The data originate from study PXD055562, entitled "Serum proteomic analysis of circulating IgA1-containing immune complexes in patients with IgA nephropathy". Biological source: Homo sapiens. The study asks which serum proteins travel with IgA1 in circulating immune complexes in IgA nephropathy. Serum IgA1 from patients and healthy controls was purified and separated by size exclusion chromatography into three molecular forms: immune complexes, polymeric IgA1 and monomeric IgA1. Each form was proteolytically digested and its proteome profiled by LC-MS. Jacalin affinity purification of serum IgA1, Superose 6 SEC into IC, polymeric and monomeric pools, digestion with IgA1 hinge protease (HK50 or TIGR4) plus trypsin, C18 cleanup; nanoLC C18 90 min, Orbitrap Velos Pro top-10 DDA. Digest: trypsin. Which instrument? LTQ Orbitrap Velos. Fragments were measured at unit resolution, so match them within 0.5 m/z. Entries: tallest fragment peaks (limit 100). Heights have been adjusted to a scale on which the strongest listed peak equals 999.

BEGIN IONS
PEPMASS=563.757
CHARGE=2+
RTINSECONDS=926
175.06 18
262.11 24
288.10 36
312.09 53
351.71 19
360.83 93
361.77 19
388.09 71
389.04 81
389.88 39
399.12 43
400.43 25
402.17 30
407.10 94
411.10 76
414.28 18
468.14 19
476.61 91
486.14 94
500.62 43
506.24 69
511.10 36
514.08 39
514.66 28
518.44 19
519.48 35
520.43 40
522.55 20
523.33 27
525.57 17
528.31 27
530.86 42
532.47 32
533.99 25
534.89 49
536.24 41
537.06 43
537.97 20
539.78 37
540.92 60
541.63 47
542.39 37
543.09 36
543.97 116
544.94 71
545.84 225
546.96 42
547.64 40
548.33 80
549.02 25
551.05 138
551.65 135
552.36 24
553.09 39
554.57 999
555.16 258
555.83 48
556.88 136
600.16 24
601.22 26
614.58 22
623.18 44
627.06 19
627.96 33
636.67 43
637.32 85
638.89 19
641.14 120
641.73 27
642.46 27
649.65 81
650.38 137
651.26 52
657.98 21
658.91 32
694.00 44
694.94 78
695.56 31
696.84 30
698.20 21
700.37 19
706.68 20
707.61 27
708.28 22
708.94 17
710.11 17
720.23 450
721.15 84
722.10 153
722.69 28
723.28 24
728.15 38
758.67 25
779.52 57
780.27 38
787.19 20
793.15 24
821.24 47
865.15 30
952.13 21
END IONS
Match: SSMTPHSHSR, probability 99%
Modifications: none | Chemical formula: C44H71N17O16S | Theoretical neutral mass: 1125.4985 Da | Intensity explained: 37% | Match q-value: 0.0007 | Organism: Homo sapiens | Measured neutral mass: 1125.499 Da | Cleavage: one end was not made by the enzyme
Peak annotations:
m/z 262.11: y2
m/z 399.12: y3
m/z 486.14: y4
m/z 720.23: y6
m/z 360.83: y6²⁺
m/z 821.24: y7
m/z 407.10: b4
m/z 641.14: b6
m/z 728.15: b7
m/z 865.15: b8
m/z 288.10: b3-H2O
m/z 389.04: b4-H2O
m/z 476.61: y8²⁺ or b9²⁺
m/z 554.57: precursor-H2O²⁺
m/z 721.15: y6 13C